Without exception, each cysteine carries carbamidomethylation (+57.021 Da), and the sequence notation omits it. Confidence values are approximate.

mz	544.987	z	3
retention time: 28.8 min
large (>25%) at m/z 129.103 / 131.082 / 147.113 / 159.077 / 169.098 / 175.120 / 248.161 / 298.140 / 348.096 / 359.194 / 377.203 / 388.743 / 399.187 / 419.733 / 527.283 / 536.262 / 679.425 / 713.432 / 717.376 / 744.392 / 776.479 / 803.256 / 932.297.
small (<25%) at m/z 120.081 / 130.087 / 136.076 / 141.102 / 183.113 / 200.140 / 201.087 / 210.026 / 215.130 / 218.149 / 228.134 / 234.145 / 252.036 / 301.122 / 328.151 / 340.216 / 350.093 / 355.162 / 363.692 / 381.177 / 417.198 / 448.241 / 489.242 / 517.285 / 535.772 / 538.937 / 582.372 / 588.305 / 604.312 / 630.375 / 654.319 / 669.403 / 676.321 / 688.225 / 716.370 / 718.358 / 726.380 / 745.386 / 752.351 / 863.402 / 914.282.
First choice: ADKLTQSLPPGLHKK, fairly high
Modified residues: none | Elemental formula: C73H125N21O21 | Monoisotopic mass: 1631.9359 Da | Intensity explained: 34% | Cleavages seen: 5 of 14 | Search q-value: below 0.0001 | Protein match: 60S ribosomal protein L38 (Esi_0164_0030, D7FM71) | Protein positions: 55-69 | Organism: Ectocarpus siliculosus | Observed mass: 1631.939 Da | Order taken from the database: A1-S7, G11-K14
Peak annotations: y7 (776.479) | y1-18 (129.103) | y7^2 (388.743) | b3-17 (298.140) | y6 (679.425) | a2 (159.077) | y1 (147.113) | b7 (744.392) | b7-18 (726.380) | int PPGLHK (630.375) | y1-17 (130.087) | y6^2 (340.216) | b10-18^2 (517.285) | y5 (582.372) | b7-18^2 (363.692)

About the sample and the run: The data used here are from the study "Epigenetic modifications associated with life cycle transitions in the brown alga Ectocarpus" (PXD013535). The sample was obtained from Ectocarpus siliculosus. Experimental condition: strain: Ec32; material: histones from isolated nuclei; extract: acid-extracted histones, SDS-PAGE gel band, protease digest. Protein digestion was performed with trypsin. MS instrument: Q Exactive HF-X | fragmentation: HCD.